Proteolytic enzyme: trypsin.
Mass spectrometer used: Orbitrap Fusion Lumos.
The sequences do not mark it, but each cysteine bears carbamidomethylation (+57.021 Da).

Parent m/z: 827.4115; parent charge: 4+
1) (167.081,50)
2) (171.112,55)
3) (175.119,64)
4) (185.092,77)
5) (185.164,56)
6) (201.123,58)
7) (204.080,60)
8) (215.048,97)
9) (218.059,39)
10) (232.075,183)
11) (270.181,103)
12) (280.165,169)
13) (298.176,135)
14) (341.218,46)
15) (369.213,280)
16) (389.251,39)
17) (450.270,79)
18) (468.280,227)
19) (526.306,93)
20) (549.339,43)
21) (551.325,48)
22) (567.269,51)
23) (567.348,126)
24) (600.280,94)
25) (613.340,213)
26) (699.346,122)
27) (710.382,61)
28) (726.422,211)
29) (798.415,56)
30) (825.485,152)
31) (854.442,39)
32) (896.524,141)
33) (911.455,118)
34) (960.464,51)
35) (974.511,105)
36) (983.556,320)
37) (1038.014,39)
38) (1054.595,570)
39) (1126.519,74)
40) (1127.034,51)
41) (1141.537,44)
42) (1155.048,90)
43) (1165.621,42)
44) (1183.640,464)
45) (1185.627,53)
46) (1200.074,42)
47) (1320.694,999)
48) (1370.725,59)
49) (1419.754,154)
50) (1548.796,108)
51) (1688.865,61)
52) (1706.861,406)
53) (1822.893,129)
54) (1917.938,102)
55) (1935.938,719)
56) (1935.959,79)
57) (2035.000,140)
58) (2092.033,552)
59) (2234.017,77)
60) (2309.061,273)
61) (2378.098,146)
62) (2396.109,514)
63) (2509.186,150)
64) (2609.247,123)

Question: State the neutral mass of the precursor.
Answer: 3305.617 Da, which is the difference m/z − 1.00728 multiplied by 4.

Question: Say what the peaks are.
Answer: 167.081 = int PS-H2O, 171.112 = int AV, 175.119 = y_1, 185.092 = int PS, 201.123 = int SI, 204.080 = a_2, 218.059 = int GC, 232.075 = b_2, 270.181 = int AVV, 280.165 = int PSI-H2O, 298.176 = int PSI, 369.213 = int PSIA, 389.251 = y_3, 468.280 = int PSIAV, 526.306 = y_4, 567.348 = int PSIAVV, 600.280 = b_6, 613.340 = y_5, 699.346 = b_7, 710.382 = y_13 2+, 726.422 = y_6, 798.415 = b_8, 825.485 = y_7, 896.524 = y_8, 911.455 = y_17 2+, 983.556 = y_9, 1038.014 = y_20-NH3 2+, 1054.595 = y_10, 1126.519 = y_21 2+, 1155.048 = y_22 2+, 1165.621 = y_11-H2O, 1183.640 = y_11, 1320.694 = y_12, 1419.754 = y_13, 1548.796 = y_14, 1688.865 = y_16-H2O, 1706.861 = y_16, 1917.938 = y_18-H2O, 1935.959 = y_18, 2035.000 = y_19, 2092.033 = y_20, 2234.017 = y_21-H2O, 2309.061 = y_22, 2378.098 = y_23-H2O, 2396.109 = y_23, 2509.186 = y_24

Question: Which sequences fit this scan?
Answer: ACPSIAVVLSGCGVNDGTEVHEASAVLSHITR
P(correct): 99%

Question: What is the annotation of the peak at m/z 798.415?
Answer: m/z 798.415 is b_8: the first 8 residues (ACPSIAVV), charge 1+.

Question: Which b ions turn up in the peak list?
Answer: b2, b6, b7 and b8.

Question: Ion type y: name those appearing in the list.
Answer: y1, y3, y4, y5, y6, y7, y8, y9, y10, y11, y12, y13, y14, y16, y17, y18, y19, y20, y21, y22, y23 and y24.